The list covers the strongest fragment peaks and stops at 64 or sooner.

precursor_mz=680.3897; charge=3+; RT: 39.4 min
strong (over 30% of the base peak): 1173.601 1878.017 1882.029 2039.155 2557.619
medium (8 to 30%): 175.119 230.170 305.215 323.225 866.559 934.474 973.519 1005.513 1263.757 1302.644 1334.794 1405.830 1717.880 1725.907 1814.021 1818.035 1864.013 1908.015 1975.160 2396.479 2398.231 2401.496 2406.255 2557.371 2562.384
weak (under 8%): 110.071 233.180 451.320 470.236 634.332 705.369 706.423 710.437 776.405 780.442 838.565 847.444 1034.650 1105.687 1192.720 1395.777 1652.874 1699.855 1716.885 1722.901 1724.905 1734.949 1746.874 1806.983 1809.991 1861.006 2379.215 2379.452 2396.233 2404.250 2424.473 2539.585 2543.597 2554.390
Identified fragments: 2039.155 (p) | 1173.601 (y12) | 1405.830 (b9) | 1334.794 (b8) | 1302.644 (y13) | 934.474 (y9) | 1005.513 (y10) | 175.119 (y1) | 866.559 (b2) | 305.215 (tag ion) | 1263.757 (b7) | 776.405 (y7) | 1034.650 (b4) | 470.236 (y4-17) | 847.444 (y8) | 634.332 (y5) | 1192.720 (b6) | 1105.687 (b5) | 705.369 (y6) | 838.565 (a2)
Proposed sequence: [TMTpro]-K[TMTpro]EPAASAAAFPSQR
Chance of being right: 0.99
Calculated monoisotopic mass: 2038.1457 Da
Share of listed intensity explained: 33%
Backbone bonds with an ion: 9 of 13
Species: Rattus norvegicus
Order taken from the database: P3-A4, F10-Q13

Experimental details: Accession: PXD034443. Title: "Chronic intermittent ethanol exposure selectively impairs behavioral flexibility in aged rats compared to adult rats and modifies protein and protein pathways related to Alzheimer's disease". Source organism: Rattus norvegicus. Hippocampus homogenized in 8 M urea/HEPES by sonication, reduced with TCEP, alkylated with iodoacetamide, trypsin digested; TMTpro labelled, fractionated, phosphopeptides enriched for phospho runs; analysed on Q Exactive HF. Protease used: trypsin. Spectrometer: Q Exactive HF.